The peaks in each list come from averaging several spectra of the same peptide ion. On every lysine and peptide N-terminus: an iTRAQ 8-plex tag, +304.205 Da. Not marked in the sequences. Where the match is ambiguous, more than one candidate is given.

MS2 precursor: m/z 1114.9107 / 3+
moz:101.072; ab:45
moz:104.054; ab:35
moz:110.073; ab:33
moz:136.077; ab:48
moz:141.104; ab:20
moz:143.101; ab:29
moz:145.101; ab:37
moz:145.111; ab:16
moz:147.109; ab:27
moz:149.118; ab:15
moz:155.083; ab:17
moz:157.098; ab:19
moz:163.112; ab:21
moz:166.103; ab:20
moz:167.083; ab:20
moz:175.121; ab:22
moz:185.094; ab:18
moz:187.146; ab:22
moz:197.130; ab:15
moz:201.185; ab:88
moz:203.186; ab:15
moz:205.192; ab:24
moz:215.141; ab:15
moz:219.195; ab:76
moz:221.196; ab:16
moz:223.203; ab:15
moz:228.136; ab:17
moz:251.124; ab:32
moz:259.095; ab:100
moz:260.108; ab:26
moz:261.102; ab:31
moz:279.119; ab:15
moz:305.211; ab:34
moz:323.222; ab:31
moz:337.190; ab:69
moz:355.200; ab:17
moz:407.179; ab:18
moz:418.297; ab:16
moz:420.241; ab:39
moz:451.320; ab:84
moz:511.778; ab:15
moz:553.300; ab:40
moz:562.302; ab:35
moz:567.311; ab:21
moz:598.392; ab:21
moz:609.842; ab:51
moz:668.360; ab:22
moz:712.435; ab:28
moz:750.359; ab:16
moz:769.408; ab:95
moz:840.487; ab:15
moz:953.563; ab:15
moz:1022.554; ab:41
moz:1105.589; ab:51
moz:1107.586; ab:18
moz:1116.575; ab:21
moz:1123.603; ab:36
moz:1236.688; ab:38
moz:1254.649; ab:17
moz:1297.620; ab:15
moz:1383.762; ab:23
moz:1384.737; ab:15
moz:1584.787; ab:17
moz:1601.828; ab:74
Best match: DFTTPGVTIFMQVPSYGDELQNFK
Match confidence: very high
Formula: C139[13C]14H232N34[15N]2O45S
Taxon: Escherichia coli
Residues the ladder does not order: P5-V7, M11-V13, P14-L20
Marked peaks:
moz:101.072; ab:45; ion:imm(Q)
moz:104.054; ab:35; ion:imm(M)
moz:110.073; ab:33; ion:unassigned
moz:136.077; ab:48; ion:imm(Y)
moz:141.104; ab:20; ion:unassigned
moz:143.101; ab:29; ion:unassigned
moz:145.101; ab:37; ion:unassigned
moz:145.111; ab:16; ion:unassigned
moz:147.109; ab:27; ion:unassigned
moz:149.118; ab:15; ion:unassigned
moz:155.083; ab:17; ion:unassigned
moz:157.098; ab:19; ion:unassigned
moz:163.112; ab:21; ion:unassigned
moz:166.103; ab:20; ion:unassigned
moz:167.083; ab:20; ion:unassigned
moz:175.121; ab:22; ion:unassigned
moz:185.094; ab:18; ion:unassigned
moz:187.146; ab:22; ion:unassigned
moz:197.130; ab:15; ion:unassigned
moz:201.185; ab:88; ion:unassigned
moz:203.186; ab:15; ion:unassigned
moz:205.192; ab:24; ion:unassigned
moz:215.141; ab:15; ion:unassigned
moz:219.195; ab:76; ion:unassigned
moz:221.196; ab:16; ion:unassigned
moz:223.203; ab:15; ion:unassigned
moz:228.136; ab:17; ion:unassigned
moz:251.124; ab:32; ion:unassigned
moz:259.095; ab:100; ion:unassigned
moz:260.108; ab:26; ion:unassigned
moz:261.102; ab:31; ion:unassigned
moz:279.119; ab:15; ion:unassigned
moz:305.211; ab:34; ion:whole tag
moz:323.222; ab:31; ion:unassigned
moz:337.190; ab:69; ion:unassigned
moz:355.200; ab:17; ion:internal TPGV
moz:407.179; ab:18; ion:internal FMQ
moz:418.297; ab:16; ion:unassigned
moz:420.241; ab:39; ion:b1
moz:451.320; ab:84; ion:y1
moz:511.778; ab:15; ion:unassigned
moz:553.300; ab:40; ion:unassigned
moz:562.302; ab:35; ion:unassigned
moz:567.311; ab:21; ion:b2
moz:598.392; ab:21; ion:y2
moz:609.842; ab:51; ion:unassigned
moz:668.360; ab:22; ion:b3
moz:712.435; ab:28; ion:y3
moz:750.359; ab:16; ion:unassigned
moz:769.408; ab:95; ion:b4
moz:840.487; ab:15; ion:y4
moz:953.563; ab:15; ion:unassigned
moz:1022.554; ab:41; ion:b7
moz:1105.589; ab:51; ion:b8-18
moz:1107.586; ab:18; ion:unassigned
moz:1116.575; ab:21; ion:unassigned
moz:1123.603; ab:36; ion:b8
moz:1236.688; ab:38; ion:b9
moz:1254.649; ab:17; ion:unassigned
moz:1297.620; ab:15; ion:unassigned
moz:1383.762; ab:23; ion:b10
moz:1384.737; ab:15; ion:unassigned
moz:1584.787; ab:17; ion:y11-17
moz:1601.828; ab:74; ion:y11

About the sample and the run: Species of origin: Escherichia coli. The data were collected using HCD fragmentation.